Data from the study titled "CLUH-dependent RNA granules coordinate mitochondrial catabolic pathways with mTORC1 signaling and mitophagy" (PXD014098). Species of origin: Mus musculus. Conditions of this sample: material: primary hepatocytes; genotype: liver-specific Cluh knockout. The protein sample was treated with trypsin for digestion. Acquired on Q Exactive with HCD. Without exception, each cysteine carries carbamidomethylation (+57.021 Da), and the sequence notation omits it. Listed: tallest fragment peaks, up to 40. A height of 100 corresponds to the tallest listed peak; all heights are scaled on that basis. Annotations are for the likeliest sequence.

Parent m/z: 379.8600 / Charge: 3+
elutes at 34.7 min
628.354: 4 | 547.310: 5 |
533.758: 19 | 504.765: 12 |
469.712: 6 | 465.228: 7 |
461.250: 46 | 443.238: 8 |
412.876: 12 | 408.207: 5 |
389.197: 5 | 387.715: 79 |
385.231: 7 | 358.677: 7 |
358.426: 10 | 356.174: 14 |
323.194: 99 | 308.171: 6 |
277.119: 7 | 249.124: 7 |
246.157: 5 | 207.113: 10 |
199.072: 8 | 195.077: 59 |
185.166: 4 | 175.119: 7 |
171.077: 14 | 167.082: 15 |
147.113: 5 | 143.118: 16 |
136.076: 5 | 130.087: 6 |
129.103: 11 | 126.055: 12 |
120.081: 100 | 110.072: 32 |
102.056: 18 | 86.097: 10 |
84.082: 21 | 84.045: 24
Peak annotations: y1 +R at 175.12 | y2 +A at 246.16 | y6++ at 323.19 | y7++ +E at 387.72 | y8++ +F at 461.25 | y9++ +S at 504.77 | y3-NH3 at 385.23 | y6-NH3 at 628.35 | b2-H2O at 199.07 | a1 at 102.06 | int(FE-CO) at 249.12 | int(FE) at 277.12 | imm. E-H2O at 84.05 | imm. F at 120.08
Peptide: ESFEGSVRAR (prob. 0.99)
Modified residues: none
Formula: C47H76N16O17
Calculated mass: 1136.5574 Da
Error: +0.6 ppm
Backbone bonds with an ion: 6 of 9
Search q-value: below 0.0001
From protein: Nucleolin (Ncl, P09405)
Organism: Mus musculus
Stretches of unproven order: G5-R8